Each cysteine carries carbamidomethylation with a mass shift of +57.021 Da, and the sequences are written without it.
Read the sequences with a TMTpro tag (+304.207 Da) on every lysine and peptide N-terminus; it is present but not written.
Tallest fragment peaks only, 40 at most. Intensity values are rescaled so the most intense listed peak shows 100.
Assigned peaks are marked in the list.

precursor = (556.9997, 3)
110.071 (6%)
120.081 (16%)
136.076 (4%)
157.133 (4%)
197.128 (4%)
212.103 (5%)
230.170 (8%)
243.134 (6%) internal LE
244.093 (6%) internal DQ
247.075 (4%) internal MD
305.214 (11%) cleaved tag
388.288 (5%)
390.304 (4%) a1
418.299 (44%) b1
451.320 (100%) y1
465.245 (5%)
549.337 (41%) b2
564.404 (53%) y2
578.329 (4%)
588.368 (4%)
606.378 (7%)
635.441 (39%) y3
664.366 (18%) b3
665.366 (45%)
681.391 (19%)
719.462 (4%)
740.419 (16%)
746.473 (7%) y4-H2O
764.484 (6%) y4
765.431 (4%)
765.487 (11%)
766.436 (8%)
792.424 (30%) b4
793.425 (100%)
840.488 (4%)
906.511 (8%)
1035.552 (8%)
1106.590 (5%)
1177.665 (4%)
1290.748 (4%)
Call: LMDQLEALK (very strong)
Elemental formula: C62[13C]14H131N13[15N]4O21S | Calculated monoisotopic mass: 1667.9777 Da | Precursor mass error: -0.3 ppm | Explained intensity: 55% | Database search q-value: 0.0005 | Organism: Rattus norvegicus | Order not fixed by the main ion series: none

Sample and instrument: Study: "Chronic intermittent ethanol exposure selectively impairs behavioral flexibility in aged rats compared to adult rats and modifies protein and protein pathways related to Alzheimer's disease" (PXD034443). The origin of the sample is Rattus norvegicus. Experimental condition: material: hippocampus; time: young adult (8 weeks old at start); tmt mix: ethanol gavage and water gavage rats; fraction: 8. The proteins had been digested by trypsin. The experiment used Q Exactive HF as its mass spectrometer.